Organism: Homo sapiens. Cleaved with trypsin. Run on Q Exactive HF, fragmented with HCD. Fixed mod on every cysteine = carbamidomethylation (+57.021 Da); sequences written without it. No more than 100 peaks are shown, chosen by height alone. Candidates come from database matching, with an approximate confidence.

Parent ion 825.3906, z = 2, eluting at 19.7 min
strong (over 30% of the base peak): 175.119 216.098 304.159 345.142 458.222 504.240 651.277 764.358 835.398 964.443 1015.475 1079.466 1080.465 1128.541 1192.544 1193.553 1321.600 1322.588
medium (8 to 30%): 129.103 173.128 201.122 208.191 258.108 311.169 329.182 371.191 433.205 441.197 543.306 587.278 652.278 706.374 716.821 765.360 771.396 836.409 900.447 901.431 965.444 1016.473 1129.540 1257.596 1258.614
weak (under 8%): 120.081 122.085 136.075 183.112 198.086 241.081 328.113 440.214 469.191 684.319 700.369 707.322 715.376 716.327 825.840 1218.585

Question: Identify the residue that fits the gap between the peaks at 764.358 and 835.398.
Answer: Peak-to-peak difference 71.040; matches alanine (A), residue mass 71.037.

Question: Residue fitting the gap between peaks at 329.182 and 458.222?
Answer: That is a gap of 129.040, so it matches glutamate (E) (residue mass 129.043).

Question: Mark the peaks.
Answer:
y(1): 175.119
y(2): 304.159
y(3): 433.205
y(4): 504.240
y(5): 651.277
y(6): 764.358
y(7): 835.398
y(8): 964.443
y(9): 1079.466
y(10): 1192.544
y(11): 1321.600
b(2): 201.122
b(3): 329.182
b(4): 458.222
y(5)-CH4SO: 587.278
y(7)-CH4SO: 771.396
y(8)-CH4SO: 900.447
y(11)-CH4SO: 1257.596
y(12)-H2O++: 716.327
y(12)-NH3++: 716.821
b(2)-H2O: 183.112
b(3)-H2O: 311.169
b(4)-H2O: 440.214
b(4)-NH3: 441.197
b(10)-H2O: 1128.541
a(2): 173.128
internal-SQ-H2O: 198.086
internal-SQ: 216.098
internal-QE: 258.108
internal-SQE: 345.142
internal-QEL: 371.191
y(5) iso1: 652.278
y(6) iso1: 765.360
y(8) iso1: 965.444
y(9) iso1: 1080.465
b(10)-H2O iso1: 1129.540
y(10) iso1: 1193.553

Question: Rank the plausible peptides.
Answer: LSQELDEAIM[+15.9949]AEER - confident

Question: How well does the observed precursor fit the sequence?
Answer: Calculated m/z 825.3880 implies an error of +3.2 ppm.